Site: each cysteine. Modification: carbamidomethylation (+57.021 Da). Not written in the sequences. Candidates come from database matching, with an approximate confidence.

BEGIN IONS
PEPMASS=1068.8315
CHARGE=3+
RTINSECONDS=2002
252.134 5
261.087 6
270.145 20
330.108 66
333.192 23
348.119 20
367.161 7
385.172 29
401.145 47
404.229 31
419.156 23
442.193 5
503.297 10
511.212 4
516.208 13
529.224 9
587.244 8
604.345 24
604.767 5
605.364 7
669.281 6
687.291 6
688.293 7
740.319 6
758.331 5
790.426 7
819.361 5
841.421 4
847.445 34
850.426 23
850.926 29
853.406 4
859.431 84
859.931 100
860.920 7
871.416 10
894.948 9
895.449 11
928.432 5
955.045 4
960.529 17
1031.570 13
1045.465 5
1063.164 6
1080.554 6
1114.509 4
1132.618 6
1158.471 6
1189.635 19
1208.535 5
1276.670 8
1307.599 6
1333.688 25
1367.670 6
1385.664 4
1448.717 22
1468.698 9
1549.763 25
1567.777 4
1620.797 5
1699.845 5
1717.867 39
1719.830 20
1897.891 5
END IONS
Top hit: LYGHSSASGANYVSNEVDCLTDFEAKLEK (possible, 60%)
Neutral mass: 3203.473 Da
Fragment assignments: 604.767 b12^2; 819.361 b16^2; 847.445 y7-NH3; 1045.465 b11; 1063.164 p-NH3^3; 1080.554 y9; 1208.535 b12; 1307.599 b13; 1468.698 y12; 1549.763 y13-H2O; 1567.777 y13; 1897.891 y16

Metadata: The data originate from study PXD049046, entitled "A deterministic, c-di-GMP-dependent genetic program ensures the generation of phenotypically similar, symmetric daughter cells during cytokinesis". In terms of species, the sample is from Myxococcus xanthus. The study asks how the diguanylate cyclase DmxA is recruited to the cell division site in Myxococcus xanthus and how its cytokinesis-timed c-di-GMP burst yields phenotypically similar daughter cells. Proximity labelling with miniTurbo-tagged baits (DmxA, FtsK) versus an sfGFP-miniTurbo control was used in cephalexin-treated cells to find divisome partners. Sample details: material: cells; treatment: biotin 100 µM and cephalexin 35 µg/ml; time: 4 h; medium: 1% CTT liquid medium; extract: streptavidin enrichment of biotinylated proteins, on-bead tryptic digest. Digestion protease: trypsin. The measurements used Orbitrap Exploris 480 as the mass spectrometer and HCD for fragmentation.